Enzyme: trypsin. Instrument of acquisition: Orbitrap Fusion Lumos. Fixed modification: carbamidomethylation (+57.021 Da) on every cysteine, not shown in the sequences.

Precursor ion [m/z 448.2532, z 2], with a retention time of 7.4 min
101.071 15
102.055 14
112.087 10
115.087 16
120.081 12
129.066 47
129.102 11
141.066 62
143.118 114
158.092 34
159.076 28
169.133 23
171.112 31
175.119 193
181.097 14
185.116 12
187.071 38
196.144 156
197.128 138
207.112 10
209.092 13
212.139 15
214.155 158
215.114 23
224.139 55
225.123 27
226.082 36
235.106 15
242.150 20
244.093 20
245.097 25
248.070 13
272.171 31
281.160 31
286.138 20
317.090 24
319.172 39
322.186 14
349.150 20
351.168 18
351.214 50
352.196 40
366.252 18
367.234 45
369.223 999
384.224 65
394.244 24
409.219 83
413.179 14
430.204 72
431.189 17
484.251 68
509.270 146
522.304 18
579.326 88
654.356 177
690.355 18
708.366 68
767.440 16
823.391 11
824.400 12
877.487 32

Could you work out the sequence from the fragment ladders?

Precursor at m/z 448.2532 and 2+, hence neutral mass 894.492 Da.

The y series is read from the C-terminus and starts from water plus a proton (19.018):
y1 175.119: +156.101 = R
y2 272.171: +97.052 = P
y3 369.223: +97.052 = P
y4 484.251: +115.028 = D
y6 654.356: +170.105 = a gap that fits A + V, or G + L/I (order open)
y7 767.440: +113.084 = L/I
From the last y ion to the intact peptide (MH+): 128.06 = Q

Sequence with mass gaps: QL[170.105]DPPR. Read L as L or I.

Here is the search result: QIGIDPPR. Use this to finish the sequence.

GI weighs 170.106, for the gap of 170.105.
The whole peptide comes to 894.492 Da, against 894.492 measured.

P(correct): 99%
Fragment ions:
mz,ion
101.07,a_1
112.09,Imm-R-NH3
143.12,IG-CO internal
158.09,y_1-NH3
171.11,IG internal
175.12,y_1
214.16,a_2
224.14,b_2-H2O
225.12,b_2-NH3
242.15,b_2
272.17,y_2
281.16,b_3-H2O
286.14,GID internal
319.17,y_6-NH3++
351.21,y_3-H2O
352.20,y_3-NH3
369.22,y_3
384.22,y_7++
394.24,b_4-H2O
484.25,y_4
509.27,b_5-H2O
579.33,y_5-H2O
654.36,y_6
767.44,y_7